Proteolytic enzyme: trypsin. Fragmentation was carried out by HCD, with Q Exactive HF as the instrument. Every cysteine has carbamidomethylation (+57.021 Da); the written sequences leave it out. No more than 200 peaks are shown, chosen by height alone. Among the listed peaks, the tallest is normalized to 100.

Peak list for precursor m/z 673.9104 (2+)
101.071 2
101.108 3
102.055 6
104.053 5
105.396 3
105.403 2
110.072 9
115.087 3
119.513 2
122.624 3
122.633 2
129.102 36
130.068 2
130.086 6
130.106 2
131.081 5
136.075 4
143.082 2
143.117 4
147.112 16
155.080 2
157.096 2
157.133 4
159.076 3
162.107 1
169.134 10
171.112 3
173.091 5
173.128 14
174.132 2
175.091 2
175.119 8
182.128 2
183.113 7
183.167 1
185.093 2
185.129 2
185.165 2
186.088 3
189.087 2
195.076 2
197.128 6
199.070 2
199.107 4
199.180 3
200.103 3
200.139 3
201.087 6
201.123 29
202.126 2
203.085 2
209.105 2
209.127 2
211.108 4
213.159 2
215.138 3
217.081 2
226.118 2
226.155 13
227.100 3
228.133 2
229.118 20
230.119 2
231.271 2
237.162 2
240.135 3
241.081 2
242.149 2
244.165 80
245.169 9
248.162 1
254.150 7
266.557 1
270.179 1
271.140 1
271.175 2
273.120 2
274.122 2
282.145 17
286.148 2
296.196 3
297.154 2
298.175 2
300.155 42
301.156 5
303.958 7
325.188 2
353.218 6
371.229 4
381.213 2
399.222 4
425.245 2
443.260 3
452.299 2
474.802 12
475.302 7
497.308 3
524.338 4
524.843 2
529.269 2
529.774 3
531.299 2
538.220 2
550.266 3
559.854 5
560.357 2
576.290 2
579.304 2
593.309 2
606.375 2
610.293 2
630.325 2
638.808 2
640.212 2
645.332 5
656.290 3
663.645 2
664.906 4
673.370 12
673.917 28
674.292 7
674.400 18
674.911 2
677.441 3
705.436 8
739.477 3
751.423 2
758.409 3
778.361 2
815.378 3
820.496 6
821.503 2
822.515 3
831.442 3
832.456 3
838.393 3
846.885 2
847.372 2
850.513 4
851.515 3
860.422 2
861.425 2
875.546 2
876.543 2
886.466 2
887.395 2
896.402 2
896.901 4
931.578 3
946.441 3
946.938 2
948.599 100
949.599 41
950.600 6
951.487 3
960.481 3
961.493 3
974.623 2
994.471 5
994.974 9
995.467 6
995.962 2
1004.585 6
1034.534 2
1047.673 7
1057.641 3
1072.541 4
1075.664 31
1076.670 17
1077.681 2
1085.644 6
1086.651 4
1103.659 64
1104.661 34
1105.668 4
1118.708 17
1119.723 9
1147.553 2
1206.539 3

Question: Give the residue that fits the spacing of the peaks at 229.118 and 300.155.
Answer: A gap of 71.037 fits alanine (A), residue mass 71.037.

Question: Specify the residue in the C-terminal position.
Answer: K, that is, lysine.

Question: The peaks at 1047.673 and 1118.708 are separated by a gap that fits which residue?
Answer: They sit 71.035 apart, and that matches alanine (A) (residue mass 71.037).

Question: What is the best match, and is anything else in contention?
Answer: {"EVAVPVRVPGVPK": 0.99}

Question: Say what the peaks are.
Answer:
- y(1), 147.11
- y(2), 244.17
- y(5), 497.31
- y(9), 948.60
- y(9) 2+, 474.80
- y(10), 1047.67
- y(10) 2+, 524.34
- y(11), 1118.71
- y(11) 2+, 559.85
- b(2), 229.12
- b(3), 300.16
- b(4), 399.22
- b(8), 850.51
- b(10), 1004.59
- b(11), 1103.66
- y(1)-H2O, 129.10
- y(1)-NH3, 130.09
- y(2)-H2O, 226.16
- y(9)-NH3, 931.58
- b(2)-H2O, 211.11
- b(3)-H2O, 282.15
- b(4)-H2O, 381.21
- b(11)-H2O, 1085.64
- a(1), 102.06
- a(2), 201.12
- a(4), 371.23
- a(8), 822.52
- a(11), 1075.66
- parent-H2O 2+, 664.91
- internal VA-CO, 143.12
- internal PG, 155.08
- internal GV, 157.10
- internal VP-CO, 169.13
- internal VA, 171.11
- internal VP, 197.13
- internal VPG, 254.15
- internal VAV, 270.18
- internal VPV, 296.20
- internal VPGV, 353.22
- internal VPVR, 452.30
- internal PVRVPG, 606.38
- imm K, 101.11
- y(1)-H2O isotope, 130.11
- a(2) isotope, 202.13
- b(2) isotope, 230.12
- y(2) isotope, 245.17
- b(3) isotope, 301.16
- y(9) 2+ isotope, 475.30
- y(10) 2+ isotope, 524.84
- y(11) 2+ isotope, 560.36
- b(8) isotope, 851.52
- y(9) isotope, 949.60
- y(9) 2nd isotope, 950.60
- a(11) isotope, 1076.67
- a(11) 2nd isotope, 1077.68
- b(11)-H2O isotope, 1086.65
- b(11) isotope, 1104.66
- b(11) 2nd isotope, 1105.67

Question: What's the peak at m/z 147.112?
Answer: That peak, m/z 147.112, is y(1): the last residue (K), charge 1+.

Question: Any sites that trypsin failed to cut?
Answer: Total missed: 1 (after R7).

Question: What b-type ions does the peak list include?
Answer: b2, b3, b4, b8, b10 and b11.

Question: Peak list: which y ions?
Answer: y1, y2, y5, y9, y10 and y11.